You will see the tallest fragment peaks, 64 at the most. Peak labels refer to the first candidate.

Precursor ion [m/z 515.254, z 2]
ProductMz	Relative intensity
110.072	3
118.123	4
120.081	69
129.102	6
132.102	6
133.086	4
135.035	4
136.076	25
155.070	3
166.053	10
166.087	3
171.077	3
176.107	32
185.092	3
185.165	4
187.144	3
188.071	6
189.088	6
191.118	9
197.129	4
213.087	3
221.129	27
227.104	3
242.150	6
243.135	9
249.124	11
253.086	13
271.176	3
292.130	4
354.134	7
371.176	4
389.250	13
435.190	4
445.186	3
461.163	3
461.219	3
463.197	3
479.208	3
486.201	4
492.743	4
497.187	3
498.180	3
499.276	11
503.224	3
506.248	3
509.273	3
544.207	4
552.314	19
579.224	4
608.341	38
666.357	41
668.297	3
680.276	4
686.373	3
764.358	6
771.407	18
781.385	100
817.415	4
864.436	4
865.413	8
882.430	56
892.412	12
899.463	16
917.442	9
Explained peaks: [(132.102, "y1 +L"), (389.250, "y3 +TR"), (552.314, "y4 +Y"), (666.357, "y5 +N"), (781.385, "y6 +D"), (882.430, "y7 +T"), (249.124, "b2 +FT"), (271.176, "y2-NH3"), (764.358, "y6-NH3"), (865.413, "y7-NH3"), (461.163, "b4-NH3"), (221.129, "a2"), (506.248, "p-H2O++"), (120.081, "immonium F"), (136.076, "immonium Y")]
Candidate sequences:
#1 FTDNYTRL (very high)
Modified residues: none
Elemental formula: C46H68N12O15
Theoretical neutral mass: 1028.4927 Da
Cleavages seen: 6 of 7
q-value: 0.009
Protein match: VIP peptides (VIP, P01282)

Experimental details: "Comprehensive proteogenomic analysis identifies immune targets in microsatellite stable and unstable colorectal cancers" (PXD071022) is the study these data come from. The sample is from Homo sapiens. Experimental condition: material: primary tumor tissue (rectum); clinical group: rectum adenocarcinoma; extract: HLA class I peptides (W6/32 immunoprecipitation). There was no protease digestion in this experiment. The instrument in this experiment was Orbitrap Ascend.